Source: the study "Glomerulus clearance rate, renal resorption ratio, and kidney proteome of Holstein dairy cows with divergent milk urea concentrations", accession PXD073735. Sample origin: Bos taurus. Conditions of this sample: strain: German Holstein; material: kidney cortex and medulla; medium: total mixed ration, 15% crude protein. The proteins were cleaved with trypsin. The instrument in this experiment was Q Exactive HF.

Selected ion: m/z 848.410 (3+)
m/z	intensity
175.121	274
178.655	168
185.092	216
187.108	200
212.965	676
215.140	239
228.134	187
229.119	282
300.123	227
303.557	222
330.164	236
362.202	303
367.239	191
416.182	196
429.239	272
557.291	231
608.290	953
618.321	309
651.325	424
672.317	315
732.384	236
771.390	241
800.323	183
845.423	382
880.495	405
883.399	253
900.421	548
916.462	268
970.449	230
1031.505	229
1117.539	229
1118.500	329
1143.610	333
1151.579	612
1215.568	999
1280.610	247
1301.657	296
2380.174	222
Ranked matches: {"TDLVQDVEISVEPSDAFM[Oxidation]FSGLK": "99%"}
PTMs: oxidation on M18; Elemental formula: C112H175N25O40S; Share of listed intensity explained: 57%; Backbone bonds with an ion: 11 of 22; Order not shown by the fragments: T1-L3, I9-E12, F17-K23
Explained peaks: 185.092 -> int. PS | 187.108 -> int. SV | 228.134 -> int. VQ | 229.119 -> int. DL | 330.164 -> b3 | 429.239 -> b4 | 557.291 -> b5 | 608.290 -> y11^2+ | 672.317 -> b6 | 771.390 -> b7 | 845.423 -> y7 | 883.399 -> b8-NH3 | 900.421 -> b8 | 916.462 -> y8 | 1031.505 -> y9 | 1118.500 -> y10 | 1151.579 -> y11-CH4SO | 1215.568 -> y11 | 1280.610 -> y12-CH4SO